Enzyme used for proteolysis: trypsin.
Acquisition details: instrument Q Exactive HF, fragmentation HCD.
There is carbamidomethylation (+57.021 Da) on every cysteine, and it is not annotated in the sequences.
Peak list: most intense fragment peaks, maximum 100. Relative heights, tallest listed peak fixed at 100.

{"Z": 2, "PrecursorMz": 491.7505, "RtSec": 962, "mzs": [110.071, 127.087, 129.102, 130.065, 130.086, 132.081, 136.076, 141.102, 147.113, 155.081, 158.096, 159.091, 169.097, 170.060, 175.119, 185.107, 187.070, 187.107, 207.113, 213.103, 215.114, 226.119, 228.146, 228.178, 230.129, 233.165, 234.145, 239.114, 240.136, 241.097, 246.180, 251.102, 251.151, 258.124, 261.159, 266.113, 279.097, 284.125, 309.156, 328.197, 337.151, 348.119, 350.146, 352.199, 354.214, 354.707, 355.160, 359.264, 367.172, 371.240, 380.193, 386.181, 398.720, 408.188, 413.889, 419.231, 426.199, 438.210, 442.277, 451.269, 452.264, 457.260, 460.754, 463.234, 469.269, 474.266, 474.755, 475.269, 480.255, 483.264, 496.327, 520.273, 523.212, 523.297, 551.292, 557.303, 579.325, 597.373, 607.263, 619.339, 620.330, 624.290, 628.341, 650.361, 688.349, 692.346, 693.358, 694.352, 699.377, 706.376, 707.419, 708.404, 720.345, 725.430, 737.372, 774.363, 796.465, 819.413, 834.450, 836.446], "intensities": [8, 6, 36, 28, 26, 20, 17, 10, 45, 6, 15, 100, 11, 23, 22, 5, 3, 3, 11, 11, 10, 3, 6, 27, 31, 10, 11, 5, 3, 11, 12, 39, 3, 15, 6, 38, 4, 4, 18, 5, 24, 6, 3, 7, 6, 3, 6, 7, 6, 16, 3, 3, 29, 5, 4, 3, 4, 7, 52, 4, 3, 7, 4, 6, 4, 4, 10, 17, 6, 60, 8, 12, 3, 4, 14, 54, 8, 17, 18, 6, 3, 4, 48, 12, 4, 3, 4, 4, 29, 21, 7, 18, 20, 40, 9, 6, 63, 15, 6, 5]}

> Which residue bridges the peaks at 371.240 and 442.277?
The separation is 71.037, consistent with alanine (A) at residue mass 71.037.

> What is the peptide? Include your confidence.
EGPAADAPVR
Certainty: 99%

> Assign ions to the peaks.
175.119 [y1 +R]; 371.240 [y3 +PV]; 442.277 [y4 +A]; 557.303 [y5 +D]; 628.341 [y6 +A]; 699.377 [y7 +A]; 398.720 [y8^2 +P]; 187.070 [b2 +EG]; 284.125 [b3 +P]; 355.160 [b4 +A]; 426.199 [b5 +A]; 354.214 [y3-17]; 266.113 [b3-18]; 337.151 [b4-18]; 408.188 [b5-18]; 523.212 [b6-18]; 226.119 [int(GPA)]; 240.136 [int(PAA)]